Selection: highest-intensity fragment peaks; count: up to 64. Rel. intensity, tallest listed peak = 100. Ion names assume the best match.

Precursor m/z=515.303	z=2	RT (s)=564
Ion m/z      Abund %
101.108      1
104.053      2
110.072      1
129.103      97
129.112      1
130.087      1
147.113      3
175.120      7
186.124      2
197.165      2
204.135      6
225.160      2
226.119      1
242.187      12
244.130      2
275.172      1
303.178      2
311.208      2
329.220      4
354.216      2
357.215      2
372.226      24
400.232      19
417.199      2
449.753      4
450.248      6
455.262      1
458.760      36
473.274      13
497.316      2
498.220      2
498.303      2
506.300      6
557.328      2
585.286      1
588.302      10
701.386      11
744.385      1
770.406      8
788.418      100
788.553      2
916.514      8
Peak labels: 147.113 [y1] | 204.135 [y2] | 275.172 [y3] | 372.226 [y4] | 473.274 [y5] | 588.302 [y6] | 701.386 [y7] | 788.418 [y8] | 916.514 [y9] | 458.760 [y9++] | 242.187 [b2] | 329.220 [b3] | 557.328 [b5] | 129.103 [y1-H2O] | 130.087 [y1-NH3] | 186.124 [y2-H2O] | 354.216 [y4-H2O] | 455.262 [y5-H2O] | 770.406 [y8-H2O] | 449.753 [y9-H2O++] | 450.248 [y9-NH3++] | 225.160 [b2-NH3] | 311.208 [b3-H2O] | 506.300 [parent-H2O++] | 226.119 [internal-PAG] | 417.199 [internal-SLDT] | 101.108 [imm(K)]
Best candidate: IKSLDTPAGK
Match probability: 99%
Modified residues: none | Monoisotopic mass: 1028.5866 Da | Share of listed intensity explained: 88% | Cleavages seen: 9 of 9 | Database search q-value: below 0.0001 | Protein's organism: Nitratidesulfovibrio vulgaris | Measured neutral mass: 1028.591 Da | Residues whose order the peaks leave open: none

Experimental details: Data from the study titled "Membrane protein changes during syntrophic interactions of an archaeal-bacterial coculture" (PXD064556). Species in the dataset: Nitratidesulfovibrio vulgaris str. Hildenborough and Methanococcus maripaludis S2. Sample conditions: material: whole cells; medium: CCMA medium, anaerobic, 37 °C; time: stationary phase. For digestion, trypsin was used. The spectra come from Orbitrap Exploris 480, and fragmentation was by HCD.